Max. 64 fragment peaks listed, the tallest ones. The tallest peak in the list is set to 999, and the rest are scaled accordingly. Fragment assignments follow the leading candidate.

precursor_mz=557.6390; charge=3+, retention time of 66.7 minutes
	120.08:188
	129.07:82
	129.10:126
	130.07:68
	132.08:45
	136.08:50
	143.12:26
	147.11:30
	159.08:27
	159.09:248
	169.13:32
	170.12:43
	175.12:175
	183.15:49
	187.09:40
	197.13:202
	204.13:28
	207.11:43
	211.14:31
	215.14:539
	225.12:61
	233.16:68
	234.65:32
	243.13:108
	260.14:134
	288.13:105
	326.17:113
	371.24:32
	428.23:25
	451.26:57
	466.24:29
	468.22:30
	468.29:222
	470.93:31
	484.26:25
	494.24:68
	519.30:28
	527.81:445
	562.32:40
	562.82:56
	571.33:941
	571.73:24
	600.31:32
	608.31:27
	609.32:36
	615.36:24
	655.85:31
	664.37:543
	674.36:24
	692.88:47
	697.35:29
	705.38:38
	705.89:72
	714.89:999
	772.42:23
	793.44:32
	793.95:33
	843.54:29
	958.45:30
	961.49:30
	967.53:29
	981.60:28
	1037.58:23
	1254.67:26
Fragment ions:
- 175.12: y1
- 371.24: y3
- 468.29: y4
- 234.65: y4^2
- 615.36: y5
- 527.81: y9^2
- 571.33: y10^2
- 664.37: y11^2
- 714.89: y12^2
- 243.13: b2
- 451.26: y4-NH3
- 1037.58: y9-NH3
- 519.30: y9-NH3^2
- 562.32: y10-H2O^2
- 562.82: y10-NH3^2
- 655.85: y11-NH3^2
- 705.89: y12-H2O^2
- 225.12: b2-H2O
- 326.17: b3-H2O
- 215.14: a2
- 169.13: internal-PV-CO
- 197.13: internal-PV
- 260.14: internal-TW-CO
- 288.13: internal-TW
- 428.23: internal-SPSR
- 120.08: imm(F)
- 159.09: imm(W)
Best hit: EITWSPSRVFPPVR
Confidence: secure
Other contenders: nothing close
Modified residues: none
Monoisotopic mass: 1669.8940 Da
Error: +0.7 ppm
Explained intensity: 79%
Measured neutral mass: 1669.895 Da
Order not shown by the fragments: E1-I2, P6-V9, P12-V13

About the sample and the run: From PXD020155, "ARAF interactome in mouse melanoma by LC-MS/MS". Sample source (organism): Mus musculus. Sample details: strain: NRAS-mutated mouse melanoma cells; material: cultured melanoma cells; medium: HAM F-12 with 10% fetal bovine serum; extract: anti-ARAF immunoprecipitation, on-bead tryptic digest. For digestion, trypsin was used. Recorded with HCD fragmentation (instrument: Q Exactive HF-X).